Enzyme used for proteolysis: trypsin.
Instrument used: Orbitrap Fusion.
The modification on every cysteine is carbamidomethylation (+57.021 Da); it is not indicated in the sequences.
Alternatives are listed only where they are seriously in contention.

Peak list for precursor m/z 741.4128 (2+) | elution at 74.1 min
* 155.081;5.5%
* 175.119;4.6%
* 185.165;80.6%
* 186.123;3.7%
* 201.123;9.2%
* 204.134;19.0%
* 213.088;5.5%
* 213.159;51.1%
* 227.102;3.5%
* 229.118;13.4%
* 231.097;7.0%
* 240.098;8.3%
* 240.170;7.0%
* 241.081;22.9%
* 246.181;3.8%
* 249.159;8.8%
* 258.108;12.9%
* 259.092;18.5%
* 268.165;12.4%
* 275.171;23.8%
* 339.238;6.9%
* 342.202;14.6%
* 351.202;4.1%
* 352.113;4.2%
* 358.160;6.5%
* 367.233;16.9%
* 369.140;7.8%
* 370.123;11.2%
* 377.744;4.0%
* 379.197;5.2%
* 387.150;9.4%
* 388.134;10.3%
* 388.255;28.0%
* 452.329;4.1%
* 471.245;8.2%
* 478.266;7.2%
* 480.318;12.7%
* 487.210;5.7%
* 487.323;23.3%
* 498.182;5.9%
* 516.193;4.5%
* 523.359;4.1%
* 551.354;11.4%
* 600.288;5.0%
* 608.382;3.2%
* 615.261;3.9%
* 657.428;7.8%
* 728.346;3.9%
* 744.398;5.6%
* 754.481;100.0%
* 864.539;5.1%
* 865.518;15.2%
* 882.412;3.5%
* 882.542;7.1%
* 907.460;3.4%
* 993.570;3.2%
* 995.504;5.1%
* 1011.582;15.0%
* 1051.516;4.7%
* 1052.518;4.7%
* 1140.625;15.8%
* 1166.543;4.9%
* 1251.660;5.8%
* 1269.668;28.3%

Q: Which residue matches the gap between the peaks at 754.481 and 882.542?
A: Observed 128.061, residue mass 128.059, matched to glutamine (Q).

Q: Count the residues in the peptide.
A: The peptide has 14 residues.

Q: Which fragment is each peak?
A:
204.134,y2
275.171,y3
388.255,y4
487.323,y5
657.428,y7
754.481,y8
377.744,y8(2+)
882.542,y9
1011.582,y10
1140.625,y11
1269.668,y12
213.159,b2
342.202,b3
471.245,b4
600.288,b5
728.346,b6
882.412,b8
995.504,b9
186.123,y2-H2O
865.518,y9-NH3
993.570,y10-H2O
1251.660,y12-H2O
185.165,a2
155.081,int. PG
229.118,int. VE
231.097,int. EE-CO
240.098,int. EQ-H2O
241.081,int. EE-H2O
258.108,int. EQ
259.092,int. EE
268.165,int. PGI
358.160,int. VEE
367.233,int. PGIV
369.140,int. EEQ-H2O
370.123,int. EEE-H2O
387.150,int. EEQ
388.134,int. EEE
480.318,int. PGIVL
516.193,int. EEEQ
551.354,int. PGIVLA

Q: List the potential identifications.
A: IVEEEQPGIVLAGK
Assignment confidence: firm, 99%
Runners-up: none in contention
Probably co-isolated: VTLDGSYGAQVVDR, 2+, precursor 740.38. Ions: y1 175.119, b2 201.123, y7 744.398, y8 907.460, y10 1051.516, y11 1166.543